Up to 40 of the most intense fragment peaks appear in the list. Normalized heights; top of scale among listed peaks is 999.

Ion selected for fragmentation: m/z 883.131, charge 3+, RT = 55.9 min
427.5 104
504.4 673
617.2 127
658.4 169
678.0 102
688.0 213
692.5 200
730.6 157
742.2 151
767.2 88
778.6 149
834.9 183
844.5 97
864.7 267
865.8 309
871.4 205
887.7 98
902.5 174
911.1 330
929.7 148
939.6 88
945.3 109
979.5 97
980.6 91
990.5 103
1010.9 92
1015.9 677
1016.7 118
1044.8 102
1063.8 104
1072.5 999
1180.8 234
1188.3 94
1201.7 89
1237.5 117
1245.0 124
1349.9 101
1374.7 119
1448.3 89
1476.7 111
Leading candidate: GVLVGGGEYFPGAAVQTDAQILDTIR
Reliability: probable, 90%
Molecular formula: C118H187N31O38; Bonds covered: 8 of 25; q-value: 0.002; Protein: Patulin synthase like protein (HYQ45_008904, A0A8I2ZLD1); Location: 556-581; Taxon: Verticillium longisporum; Observed mass: 2646.371 Da
Fragment ions:
504.4 y(4)
688.0 b(15) 2+
730.6 y(6)
834.9 y(16) 2+
929.7 y(8)
979.5 b(10)
990.5 y(18) 2+
1015.9 b(21) 2+
1044.8 y(9)
1063.8 b(22)-H2O 2+
1072.5 b(22) 2+
1180.8 b(24) 2+ or y(23)-H2O 2+
1237.5 b(25) 2+ or y(24)-H2O 2+
1374.7 b(15)

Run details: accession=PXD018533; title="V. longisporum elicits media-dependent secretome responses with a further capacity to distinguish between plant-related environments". The sample originates from Verticillium longisporum. Conditions of this sample: strain: Vl43; material: culture supernatant (exoproteome); medium: simulated xylem medium; time: 4 days in test medium after 4 days pre-culture. The sample was digested using trypsin. The fragmentation method was CID, and the measurements were made on LTQ Orbitrap Velos. Low-resolution MS/MS; allow 0.5 m/z on fragment masses.